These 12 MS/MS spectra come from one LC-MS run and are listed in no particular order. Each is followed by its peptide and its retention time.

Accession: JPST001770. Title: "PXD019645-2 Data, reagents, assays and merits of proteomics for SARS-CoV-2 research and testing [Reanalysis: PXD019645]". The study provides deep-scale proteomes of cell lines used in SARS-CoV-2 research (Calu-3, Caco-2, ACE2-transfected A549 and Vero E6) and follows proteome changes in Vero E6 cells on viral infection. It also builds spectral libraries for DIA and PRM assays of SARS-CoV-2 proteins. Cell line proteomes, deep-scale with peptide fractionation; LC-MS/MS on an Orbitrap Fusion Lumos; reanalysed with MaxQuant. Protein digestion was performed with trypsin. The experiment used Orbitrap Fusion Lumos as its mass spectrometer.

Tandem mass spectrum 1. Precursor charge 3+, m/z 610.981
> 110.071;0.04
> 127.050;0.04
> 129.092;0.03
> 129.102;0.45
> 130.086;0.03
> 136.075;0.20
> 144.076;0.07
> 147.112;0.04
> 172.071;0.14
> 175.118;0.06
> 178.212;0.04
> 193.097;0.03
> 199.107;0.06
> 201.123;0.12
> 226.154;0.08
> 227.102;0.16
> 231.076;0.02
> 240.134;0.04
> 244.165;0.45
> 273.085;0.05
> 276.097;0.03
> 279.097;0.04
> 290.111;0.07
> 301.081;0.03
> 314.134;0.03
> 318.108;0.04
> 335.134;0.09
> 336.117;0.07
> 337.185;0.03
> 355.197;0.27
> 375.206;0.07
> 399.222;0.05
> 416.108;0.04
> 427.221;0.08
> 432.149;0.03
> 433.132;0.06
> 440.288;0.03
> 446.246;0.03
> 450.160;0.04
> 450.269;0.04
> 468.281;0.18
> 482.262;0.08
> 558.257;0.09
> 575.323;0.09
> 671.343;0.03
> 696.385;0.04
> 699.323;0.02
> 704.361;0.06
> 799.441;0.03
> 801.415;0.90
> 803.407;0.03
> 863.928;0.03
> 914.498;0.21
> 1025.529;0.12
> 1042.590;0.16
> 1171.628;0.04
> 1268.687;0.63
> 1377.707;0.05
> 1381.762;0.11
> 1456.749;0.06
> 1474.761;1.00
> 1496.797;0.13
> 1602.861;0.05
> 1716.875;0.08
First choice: NGYDLPEKLPESLMPK
How sure: 0.99
Other possibilities: -
Fragment matches: 129.102 -> y1-H2O, 130.086 -> y1-NH3, 136.075 -> Imm-Y, 144.076 -> a2, 147.112 -> y1, 172.071 -> b2, 199.107 -> internal PE-CO, 201.123 -> internal SL, 226.154 -> y2-H2O, 227.102 -> internal PE, 244.165 -> y2, 279.097 -> internal YD, 314.134 -> internal PES, 318.108 -> b3-NH3, 335.134 -> b3, 336.117 -> internal GYD, 337.185 -> internal PEK-H2O, 355.197 -> internal PEK, 375.206 -> y3, 432.149 -> b4-H2O, 433.132 -> b4-NH3, 450.160 -> b4, 468.281 -> internal LPEK, 558.257 -> internal PESLM, 575.323 -> y5, 704.361 -> y6, 801.415 -> y7, 914.498 -> y8, 1042.590 -> y9, 1171.628 -> y10, 1268.687 -> y11, 1381.762 -> y12, 1496.797 -> y13, 1716.875 -> y15
RT: 12.5 min

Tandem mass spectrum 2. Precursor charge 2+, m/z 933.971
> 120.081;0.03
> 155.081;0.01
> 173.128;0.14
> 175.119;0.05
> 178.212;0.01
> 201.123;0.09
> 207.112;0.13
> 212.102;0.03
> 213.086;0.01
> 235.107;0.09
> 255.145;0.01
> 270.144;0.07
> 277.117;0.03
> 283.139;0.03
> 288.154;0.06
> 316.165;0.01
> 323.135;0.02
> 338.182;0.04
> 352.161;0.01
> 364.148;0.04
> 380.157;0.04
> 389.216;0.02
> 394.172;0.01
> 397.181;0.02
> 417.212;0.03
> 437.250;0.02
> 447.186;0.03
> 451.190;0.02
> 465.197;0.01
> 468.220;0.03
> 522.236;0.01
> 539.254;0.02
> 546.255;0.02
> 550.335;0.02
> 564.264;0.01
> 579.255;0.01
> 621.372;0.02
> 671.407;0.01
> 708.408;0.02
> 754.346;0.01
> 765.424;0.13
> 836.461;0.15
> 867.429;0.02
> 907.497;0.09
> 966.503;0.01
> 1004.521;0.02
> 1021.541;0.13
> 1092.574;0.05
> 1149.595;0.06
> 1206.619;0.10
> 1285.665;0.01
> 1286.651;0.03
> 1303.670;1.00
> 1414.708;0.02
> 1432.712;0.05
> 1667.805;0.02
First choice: TVSFEPGGANAAGSALVYR
How sure: 0.99
Other possibilities: -
Fragment matches: 120.081 -> Imm-F, 155.081 -> internal PG, 173.128 -> a2, 175.119 -> y1, 201.123 -> b2, 207.112 -> internal SF-CO, 212.102 -> internal PGG, 235.107 -> internal SF, 270.144 -> b3-H2O, 277.117 -> internal FE, 283.139 -> internal PGGA, 288.154 -> b3, 338.182 -> y2, 364.148 -> internal SFE, 397.181 -> internal PGGAN, 417.212 -> b4-H2O, 437.250 -> y3, 468.220 -> internal PGGANA, 546.255 -> b5-H2O, 550.335 -> y4, 564.264 -> b5, 621.372 -> y5, 708.408 -> y6, 765.424 -> y7, 836.461 -> y8, 907.497 -> y9, 1004.521 -> y10-NH3, 1021.541 -> y10, 1092.574 -> y11, 1149.595 -> y12, 1206.619 -> y13, 1285.665 -> y14-H2O, 1286.651 -> y14-NH3, 1303.670 -> y14, 1414.708 -> y15-H2O, 1432.712 -> y15
RT: 11.5 min

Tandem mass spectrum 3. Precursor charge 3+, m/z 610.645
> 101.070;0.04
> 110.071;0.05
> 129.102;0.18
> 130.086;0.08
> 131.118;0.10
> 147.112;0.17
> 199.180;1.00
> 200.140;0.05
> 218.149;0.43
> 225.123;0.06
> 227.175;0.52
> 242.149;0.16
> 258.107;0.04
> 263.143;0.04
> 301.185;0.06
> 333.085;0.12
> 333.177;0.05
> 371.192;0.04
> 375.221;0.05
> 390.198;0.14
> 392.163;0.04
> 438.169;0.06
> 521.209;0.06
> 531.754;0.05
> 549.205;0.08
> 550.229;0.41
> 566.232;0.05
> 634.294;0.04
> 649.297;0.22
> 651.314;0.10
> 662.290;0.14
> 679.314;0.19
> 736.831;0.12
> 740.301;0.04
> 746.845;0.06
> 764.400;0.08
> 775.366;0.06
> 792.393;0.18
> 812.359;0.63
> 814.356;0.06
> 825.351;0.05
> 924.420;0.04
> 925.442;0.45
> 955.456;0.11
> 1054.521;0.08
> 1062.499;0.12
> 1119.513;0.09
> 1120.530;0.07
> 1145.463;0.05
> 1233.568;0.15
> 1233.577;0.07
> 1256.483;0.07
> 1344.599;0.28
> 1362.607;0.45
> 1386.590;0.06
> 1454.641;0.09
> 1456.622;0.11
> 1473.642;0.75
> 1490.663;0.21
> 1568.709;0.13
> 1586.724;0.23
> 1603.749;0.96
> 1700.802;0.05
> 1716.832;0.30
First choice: ILLQENGHIYVC[+57.0215]GDAK
How sure: 0.99
Other possibilities: -
Fragment matches: 101.070 -> Imm-Q, 110.071 -> Imm-H, 129.102 -> y1-H2O, 130.086 -> y1-NH3, 147.112 -> y1, 199.180 -> a2, 200.140 -> y2-H2O, 218.149 -> y2, 227.175 -> b2, 242.149 -> internal LQ, 258.107 -> internal QE, 333.085 -> internal C[+57.0215]GD, 333.177 -> y3, 371.192 -> internal LQE, 390.198 -> y4, 438.169 -> internal ENGH, 531.754 -> y9^2, 550.229 -> y5, 649.297 -> y6, 736.831 -> y13-H2O^2, 812.359 -> y7, 925.442 -> y8, 1062.499 -> y9, 1119.513 -> y10, 1233.568 -> y11, 1344.599 -> y12-H2O, 1362.607 -> y12, 1473.642 -> y13-NH3, 1490.663 -> y13, 1586.724 -> y14-NH3, 1603.749 -> y14, 1716.832 -> y15
RT: 9.1 min

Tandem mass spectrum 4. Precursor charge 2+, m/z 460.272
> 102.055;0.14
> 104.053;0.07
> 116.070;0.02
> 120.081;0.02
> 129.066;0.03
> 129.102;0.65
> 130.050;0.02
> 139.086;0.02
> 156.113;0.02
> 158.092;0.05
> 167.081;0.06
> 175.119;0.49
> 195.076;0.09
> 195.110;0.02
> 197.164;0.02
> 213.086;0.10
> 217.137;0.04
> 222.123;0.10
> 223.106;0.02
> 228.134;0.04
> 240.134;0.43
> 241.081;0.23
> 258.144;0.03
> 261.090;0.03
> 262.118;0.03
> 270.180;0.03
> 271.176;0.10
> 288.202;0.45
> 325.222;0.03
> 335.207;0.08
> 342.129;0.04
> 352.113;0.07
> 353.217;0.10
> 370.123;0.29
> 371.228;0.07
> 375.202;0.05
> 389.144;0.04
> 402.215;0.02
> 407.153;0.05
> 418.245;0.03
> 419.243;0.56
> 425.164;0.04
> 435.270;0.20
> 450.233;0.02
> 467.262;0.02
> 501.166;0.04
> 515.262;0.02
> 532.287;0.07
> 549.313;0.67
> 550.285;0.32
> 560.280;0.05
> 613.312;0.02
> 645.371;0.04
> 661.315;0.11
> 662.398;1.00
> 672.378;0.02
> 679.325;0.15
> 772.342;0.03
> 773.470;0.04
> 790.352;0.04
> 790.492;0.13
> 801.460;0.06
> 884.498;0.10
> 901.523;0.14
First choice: EKINFLR
How sure: 0.99
Other possibilities: -
Fragment matches: 102.055 -> a1, 120.081 -> Imm-F, 158.092 -> y1-NH3, 175.119 -> y1, 228.134 -> internal IN, 240.134 -> b2-H2O, 258.144 -> b2, 262.118 -> internal NF, 271.176 -> y2-NH3, 288.202 -> y2, 353.217 -> b3-H2O, 371.228 -> b3, 375.202 -> internal INF, 418.245 -> y3-NH3, 435.270 -> y3, 467.262 -> b4-H2O, 532.287 -> y4-NH3, 549.313 -> y4, 645.371 -> y5-NH3, 662.398 -> y5, 773.470 -> y6-NH3, 790.492 -> y6
RT: 7.1 min

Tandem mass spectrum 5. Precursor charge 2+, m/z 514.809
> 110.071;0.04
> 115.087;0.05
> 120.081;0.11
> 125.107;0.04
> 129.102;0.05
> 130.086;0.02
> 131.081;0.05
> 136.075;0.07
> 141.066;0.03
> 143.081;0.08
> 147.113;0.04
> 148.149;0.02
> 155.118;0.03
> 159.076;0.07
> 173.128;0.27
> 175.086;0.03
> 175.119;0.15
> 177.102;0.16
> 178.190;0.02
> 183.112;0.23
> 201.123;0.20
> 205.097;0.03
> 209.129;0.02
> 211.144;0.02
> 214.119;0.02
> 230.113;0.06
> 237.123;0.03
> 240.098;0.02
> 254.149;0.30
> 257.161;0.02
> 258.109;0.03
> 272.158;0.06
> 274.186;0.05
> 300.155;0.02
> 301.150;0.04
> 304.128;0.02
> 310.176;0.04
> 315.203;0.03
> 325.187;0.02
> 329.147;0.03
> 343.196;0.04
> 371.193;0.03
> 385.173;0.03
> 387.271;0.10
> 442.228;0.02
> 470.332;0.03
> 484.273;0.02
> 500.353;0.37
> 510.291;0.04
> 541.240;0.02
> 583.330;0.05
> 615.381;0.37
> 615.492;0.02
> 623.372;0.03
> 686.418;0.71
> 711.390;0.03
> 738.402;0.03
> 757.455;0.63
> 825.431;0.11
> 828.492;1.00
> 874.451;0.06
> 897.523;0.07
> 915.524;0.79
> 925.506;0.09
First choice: LSAAADLIVR
How sure: 0.99
Other possibilities: -
Fragment matches: 115.087 -> internal AA-CO, 131.081 -> internal SA-CO, 141.066 -> internal SA-H2O, 143.081 -> internal AA, 159.076 -> internal SA, 173.128 -> a2, 175.119 -> y1, 183.112 -> b2-H2O, 201.123 -> b2, 214.119 -> internal AAA, 230.113 -> internal SAA, 254.149 -> b3-H2O, 257.161 -> y2-NH3, 258.109 -> internal AAD, 272.158 -> b3, 274.186 -> y2, 300.155 -> internal ADL, 301.150 -> internal SAAA, 315.203 -> a4, 325.187 -> b4-H2O, 329.147 -> internal AAAD, 343.196 -> b4, 371.193 -> internal AADL, 387.271 -> y3, 500.353 -> y4, 615.381 -> y5, 686.418 -> y6, 757.455 -> y7, 828.492 -> y8, 915.524 -> y9
RT: 10.5 min

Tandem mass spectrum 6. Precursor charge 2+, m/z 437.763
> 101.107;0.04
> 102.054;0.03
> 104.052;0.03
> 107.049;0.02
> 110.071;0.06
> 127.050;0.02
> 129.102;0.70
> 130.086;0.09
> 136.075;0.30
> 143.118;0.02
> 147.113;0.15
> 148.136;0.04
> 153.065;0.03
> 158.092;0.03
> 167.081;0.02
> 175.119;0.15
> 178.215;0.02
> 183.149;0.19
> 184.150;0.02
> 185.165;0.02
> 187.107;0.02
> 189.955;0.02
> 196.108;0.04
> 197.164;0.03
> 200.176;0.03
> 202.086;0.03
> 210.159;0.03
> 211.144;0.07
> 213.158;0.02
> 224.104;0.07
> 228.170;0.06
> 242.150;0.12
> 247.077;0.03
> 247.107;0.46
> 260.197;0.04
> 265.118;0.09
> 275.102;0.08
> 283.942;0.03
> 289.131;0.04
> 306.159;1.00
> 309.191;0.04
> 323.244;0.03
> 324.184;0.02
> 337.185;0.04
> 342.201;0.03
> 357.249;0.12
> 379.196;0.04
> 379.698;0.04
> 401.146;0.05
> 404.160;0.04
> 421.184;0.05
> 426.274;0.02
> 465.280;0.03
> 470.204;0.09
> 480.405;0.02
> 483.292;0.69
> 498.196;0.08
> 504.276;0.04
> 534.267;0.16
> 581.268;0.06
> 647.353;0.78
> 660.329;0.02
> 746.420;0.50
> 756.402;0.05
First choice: KVILDMR
How sure: 0.99
Other possibilities: -
Fragment matches: 101.107 -> a1, 104.052 -> Imm-M, 158.092 -> y1-NH3, 175.119 -> y1, 185.165 -> internal VI-CO, 200.176 -> a2, 210.159 -> b2-H2O, 211.144 -> b2-NH3, 213.158 -> internal VI, 228.170 -> b2, 289.131 -> y2-NH3, 306.159 -> y2, 323.244 -> b3-H2O, 324.184 -> y5^2, 342.201 -> internal ILD, 404.160 -> y3-NH3, 421.184 -> y3, 534.267 -> y4, 647.353 -> y5, 746.420 -> y6
RT: 6.5 min

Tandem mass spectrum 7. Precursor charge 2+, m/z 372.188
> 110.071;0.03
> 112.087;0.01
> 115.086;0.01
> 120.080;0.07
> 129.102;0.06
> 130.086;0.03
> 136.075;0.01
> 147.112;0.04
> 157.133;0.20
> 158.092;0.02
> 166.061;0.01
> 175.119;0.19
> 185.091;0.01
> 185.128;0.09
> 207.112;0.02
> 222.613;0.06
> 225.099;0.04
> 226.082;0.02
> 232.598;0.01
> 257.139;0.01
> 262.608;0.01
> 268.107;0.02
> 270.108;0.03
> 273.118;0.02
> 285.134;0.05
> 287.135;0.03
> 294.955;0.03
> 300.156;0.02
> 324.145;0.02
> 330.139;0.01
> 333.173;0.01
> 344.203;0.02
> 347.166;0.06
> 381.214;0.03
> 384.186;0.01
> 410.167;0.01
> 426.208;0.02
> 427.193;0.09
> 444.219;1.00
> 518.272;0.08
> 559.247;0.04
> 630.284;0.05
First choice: LADPGDR
How sure: 0.99
Other possibilities: -
Fragment matches: 112.087 -> Imm-R-NH3, 157.133 -> a2, 158.092 -> y1-NH3, 175.119 -> y1, 185.128 -> b2, 222.613 -> y4^2, 270.108 -> internal DPG, 273.118 -> y2-NH3, 300.156 -> b3, 330.139 -> y3-NH3, 347.166 -> y3, 426.208 -> y4-H2O, 427.193 -> y4-NH3, 444.219 -> y4, 559.247 -> y5, 630.284 -> y6
RT: 3.2 min

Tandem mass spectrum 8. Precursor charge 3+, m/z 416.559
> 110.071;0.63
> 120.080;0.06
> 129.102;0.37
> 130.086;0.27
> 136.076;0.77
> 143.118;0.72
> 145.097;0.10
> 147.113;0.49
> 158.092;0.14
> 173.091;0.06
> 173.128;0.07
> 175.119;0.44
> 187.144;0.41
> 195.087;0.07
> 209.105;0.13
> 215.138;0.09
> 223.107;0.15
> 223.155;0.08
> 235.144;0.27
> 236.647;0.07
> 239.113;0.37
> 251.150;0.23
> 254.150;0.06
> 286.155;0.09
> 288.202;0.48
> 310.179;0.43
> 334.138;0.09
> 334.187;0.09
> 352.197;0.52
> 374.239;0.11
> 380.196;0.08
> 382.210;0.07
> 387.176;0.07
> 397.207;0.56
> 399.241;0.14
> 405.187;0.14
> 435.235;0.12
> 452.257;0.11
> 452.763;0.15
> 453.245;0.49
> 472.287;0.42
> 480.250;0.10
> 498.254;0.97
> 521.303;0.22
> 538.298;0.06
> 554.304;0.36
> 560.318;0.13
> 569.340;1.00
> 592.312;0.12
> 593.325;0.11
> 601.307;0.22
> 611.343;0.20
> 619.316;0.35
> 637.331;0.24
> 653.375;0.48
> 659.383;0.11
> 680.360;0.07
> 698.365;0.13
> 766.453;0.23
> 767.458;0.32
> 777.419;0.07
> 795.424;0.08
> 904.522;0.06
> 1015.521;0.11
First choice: TIHTPSLTSYK
How sure: 0.99
Other possibilities: -
Fragment matches: 110.071 -> Imm-H, 129.102 -> y1-H2O, 130.086 -> y1-NH3, 136.076 -> Imm-Y, 147.113 -> y1, 187.144 -> a2, 215.138 -> b2, 223.155 -> internal IH-CO, 239.113 -> internal HT, 251.150 -> internal IH, 310.179 -> y2, 334.187 -> b3-H2O, 352.197 -> b3, 397.207 -> y3, 435.235 -> b4-H2O, 453.245 -> b4, 480.250 -> y4-H2O, 498.254 -> y4, 593.325 -> y5-H2O, 611.343 -> y5, 619.316 -> b6-H2O, 637.331 -> b6, 680.360 -> y6-H2O, 698.365 -> y6, 777.419 -> y7-H2O, 795.424 -> y7, 1015.521 -> y9-H2O
RT: 7.1 min

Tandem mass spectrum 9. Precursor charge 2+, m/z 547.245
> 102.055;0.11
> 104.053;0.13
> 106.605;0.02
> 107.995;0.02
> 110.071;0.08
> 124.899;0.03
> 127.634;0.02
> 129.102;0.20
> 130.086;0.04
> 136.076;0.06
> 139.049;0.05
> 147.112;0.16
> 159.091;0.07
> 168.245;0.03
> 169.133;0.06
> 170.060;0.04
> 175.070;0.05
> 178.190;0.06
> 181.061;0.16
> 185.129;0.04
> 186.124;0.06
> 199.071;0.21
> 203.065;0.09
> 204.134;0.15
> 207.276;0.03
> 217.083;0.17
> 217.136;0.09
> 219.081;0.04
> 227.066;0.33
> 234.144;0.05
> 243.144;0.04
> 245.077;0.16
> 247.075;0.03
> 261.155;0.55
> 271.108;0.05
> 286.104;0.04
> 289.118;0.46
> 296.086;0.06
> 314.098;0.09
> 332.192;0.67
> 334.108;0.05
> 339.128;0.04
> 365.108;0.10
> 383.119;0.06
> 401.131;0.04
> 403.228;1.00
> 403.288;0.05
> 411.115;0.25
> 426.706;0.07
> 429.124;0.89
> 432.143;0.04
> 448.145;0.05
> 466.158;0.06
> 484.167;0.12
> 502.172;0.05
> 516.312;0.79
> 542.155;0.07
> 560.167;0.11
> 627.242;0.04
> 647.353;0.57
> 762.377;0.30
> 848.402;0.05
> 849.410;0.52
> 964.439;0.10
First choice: EDSDMLAAGGK
How sure: 0.99
Other possibilities: -
Fragment matches: 102.055 -> a1, 104.053 -> Imm-M, 129.102 -> y1-H2O, 130.086 -> y1-NH3, 147.112 -> y1, 175.070 -> internal DS-CO, 185.129 -> internal LA, 186.124 -> y2-H2O, 203.065 -> internal DS, 204.134 -> y2, 217.083 -> a2, 219.081 -> internal DM-CO, 227.066 -> b2-H2O, 243.144 -> y3-H2O, 245.077 -> b2, 247.075 -> internal DM, 261.155 -> y3, 314.098 -> b3-H2O, 332.192 -> y4, 334.108 -> internal SDM, 403.228 -> y5, 429.124 -> b4-H2O, 516.312 -> y6, 560.167 -> b5-H2O, 647.353 -> y7, 762.377 -> y8, 849.410 -> y9, 964.439 -> y10
RT: 6.2 min

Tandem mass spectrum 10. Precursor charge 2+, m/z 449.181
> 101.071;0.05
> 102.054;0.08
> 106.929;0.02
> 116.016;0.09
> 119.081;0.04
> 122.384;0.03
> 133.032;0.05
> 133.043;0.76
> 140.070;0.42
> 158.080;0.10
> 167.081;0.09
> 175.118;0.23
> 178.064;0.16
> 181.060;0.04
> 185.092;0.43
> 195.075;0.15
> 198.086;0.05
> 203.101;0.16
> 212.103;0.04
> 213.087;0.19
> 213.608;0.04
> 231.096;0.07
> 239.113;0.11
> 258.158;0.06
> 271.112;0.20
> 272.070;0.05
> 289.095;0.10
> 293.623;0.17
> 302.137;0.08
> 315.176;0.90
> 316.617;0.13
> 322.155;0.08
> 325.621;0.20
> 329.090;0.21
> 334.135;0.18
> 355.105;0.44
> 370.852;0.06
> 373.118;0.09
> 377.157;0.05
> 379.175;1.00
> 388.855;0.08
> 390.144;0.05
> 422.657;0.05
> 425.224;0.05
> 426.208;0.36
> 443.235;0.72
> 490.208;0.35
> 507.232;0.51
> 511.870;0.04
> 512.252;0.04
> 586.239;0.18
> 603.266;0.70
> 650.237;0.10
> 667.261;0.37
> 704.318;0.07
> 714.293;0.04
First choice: ETC[+57.0215]QGM[+15.9949]R
How sure: 0.99
Other possibilities: -
Fragment matches: 101.071 -> Imm-Q, 102.054 -> a1, 133.043 -> Imm-C(cam), 175.118 -> y1, 203.101 -> a2, 213.087 -> b2-H2O, 231.096 -> b2, 302.137 -> y5-CH4SO^2, 315.176 -> y3-CH4SO, 322.155 -> y2, 325.621 -> y5-NH3^2, 334.135 -> y5^2, 373.118 -> b3-H2O, 379.175 -> y3, 390.144 -> internal TC[+57.0215]Q, 443.235 -> y4-CH4SO, 490.208 -> y4-NH3, 507.232 -> y4, 603.266 -> y5-CH4SO, 650.237 -> y5-NH3, 667.261 -> y5
RT: 2.2 min

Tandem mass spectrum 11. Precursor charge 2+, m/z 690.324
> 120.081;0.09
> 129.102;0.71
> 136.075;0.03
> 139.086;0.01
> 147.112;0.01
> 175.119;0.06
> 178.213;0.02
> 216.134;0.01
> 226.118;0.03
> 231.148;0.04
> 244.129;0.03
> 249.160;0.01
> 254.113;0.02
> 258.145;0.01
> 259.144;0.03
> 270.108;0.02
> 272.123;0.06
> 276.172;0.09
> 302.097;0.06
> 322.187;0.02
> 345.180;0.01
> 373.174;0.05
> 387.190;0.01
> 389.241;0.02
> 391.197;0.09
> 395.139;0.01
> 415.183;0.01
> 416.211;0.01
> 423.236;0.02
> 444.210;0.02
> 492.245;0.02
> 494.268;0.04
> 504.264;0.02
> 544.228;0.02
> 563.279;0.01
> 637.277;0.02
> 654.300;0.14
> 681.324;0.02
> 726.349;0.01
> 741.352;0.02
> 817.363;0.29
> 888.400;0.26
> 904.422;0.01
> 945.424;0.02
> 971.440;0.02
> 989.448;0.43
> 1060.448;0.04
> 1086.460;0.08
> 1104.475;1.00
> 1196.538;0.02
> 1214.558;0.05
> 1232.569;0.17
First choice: FKDTAYC[+57.0215]ATFR
How sure: 0.99
Other possibilities: -
Fragment matches: 120.081 -> Imm-F, 136.075 -> Imm-Y, 175.119 -> y1, 216.134 -> internal KD-CO, 244.129 -> internal KD, 259.144 -> b2-NH3, 276.172 -> b2, 322.187 -> y2, 391.197 -> b3, 395.139 -> internal AYC[+57.0215], 416.211 -> internal KDTA, 423.236 -> y3, 492.245 -> b4, 494.268 -> y4, 544.228 -> y9-NH3^2, 563.279 -> b5, 637.277 -> y5-NH3, 654.300 -> y5, 681.324 -> p-H2O^2, 726.349 -> b6, 817.363 -> y6, 888.400 -> y7, 971.440 -> y8-H2O, 989.448 -> y8, 1086.460 -> y9-H2O, 1104.475 -> y9, 1214.558 -> y10-H2O, 1232.569 -> y10
RT: 6.9 min

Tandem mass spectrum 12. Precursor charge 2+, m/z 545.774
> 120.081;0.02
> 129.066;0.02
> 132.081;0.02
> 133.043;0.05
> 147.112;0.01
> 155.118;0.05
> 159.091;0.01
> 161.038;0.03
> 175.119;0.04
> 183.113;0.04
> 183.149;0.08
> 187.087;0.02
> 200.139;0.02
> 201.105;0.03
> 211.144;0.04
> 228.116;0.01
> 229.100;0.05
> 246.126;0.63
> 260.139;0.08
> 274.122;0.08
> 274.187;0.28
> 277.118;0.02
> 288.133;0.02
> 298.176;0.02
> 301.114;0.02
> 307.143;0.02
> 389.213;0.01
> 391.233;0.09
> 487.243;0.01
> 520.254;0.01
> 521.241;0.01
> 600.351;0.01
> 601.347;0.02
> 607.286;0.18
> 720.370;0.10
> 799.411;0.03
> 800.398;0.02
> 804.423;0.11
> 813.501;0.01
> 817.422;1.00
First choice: C[+57.0215]LPLSMDVR
How sure: 0.99
Other possibilities: -
Fragment matches: 133.043 -> a1, 175.119 -> y1, 183.149 -> internal LP-CO, 211.144 -> internal LP, 246.126 -> a2, 274.122 -> b2, 274.187 -> y2, 298.176 -> internal PLS, 389.213 -> y3, 520.254 -> y4, 607.286 -> y5, 720.370 -> y6, 799.411 -> y7-H2O, 800.398 -> y7-NH3, 817.422 -> y7
RT: 11.0 min